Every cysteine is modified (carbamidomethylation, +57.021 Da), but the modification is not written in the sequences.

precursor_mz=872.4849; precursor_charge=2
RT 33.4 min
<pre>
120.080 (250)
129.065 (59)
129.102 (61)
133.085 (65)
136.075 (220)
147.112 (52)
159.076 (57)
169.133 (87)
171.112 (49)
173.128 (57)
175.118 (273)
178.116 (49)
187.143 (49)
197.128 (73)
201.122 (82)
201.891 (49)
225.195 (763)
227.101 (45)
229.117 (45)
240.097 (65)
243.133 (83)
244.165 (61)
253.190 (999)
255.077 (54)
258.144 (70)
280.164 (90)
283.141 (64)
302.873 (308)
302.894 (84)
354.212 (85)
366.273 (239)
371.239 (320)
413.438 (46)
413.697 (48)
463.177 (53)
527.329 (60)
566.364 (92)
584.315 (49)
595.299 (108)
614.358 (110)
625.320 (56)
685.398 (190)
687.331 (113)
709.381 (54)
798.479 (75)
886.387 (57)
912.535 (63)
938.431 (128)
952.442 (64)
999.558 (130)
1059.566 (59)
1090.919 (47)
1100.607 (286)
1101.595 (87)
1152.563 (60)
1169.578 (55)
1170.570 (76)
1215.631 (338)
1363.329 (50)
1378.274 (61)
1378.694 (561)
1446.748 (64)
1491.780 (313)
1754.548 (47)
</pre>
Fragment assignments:
175.118,y(1)
371.239,y(3)
527.329,y(5)
614.358,y(6)
685.398,y(7)
798.479,y(8)
999.558,y(10)
1100.607,y(11)
1215.631,y(12)
1378.694,y(13)
1491.780,y(14)
253.190,b(2)
366.273,b(3)
1059.566,b(9)
354.212,y(3)-NH3
225.195,a(2)
159.076,internal-AS
169.133,internal-VP-CO
197.128,internal-VP
136.075,immonium Y
Match: (+26)-LLIYDTSNLASGVPVR
Assignment confidence: 85%
Mods: an acetaldehyde adduct on the N-terminus
Monoisotopic mass: 1742.9567 Da
Mass error: -0.8 ppm
Intensity explained: 62%
Bond coverage: 11 of 15
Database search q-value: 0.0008
Neutral mass: 1742.955 Da

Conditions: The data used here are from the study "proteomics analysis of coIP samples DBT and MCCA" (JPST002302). Species sampled: Mus musculus. Protease: trypsin. MS2 spectra: HCD, acquired on Q Exactive.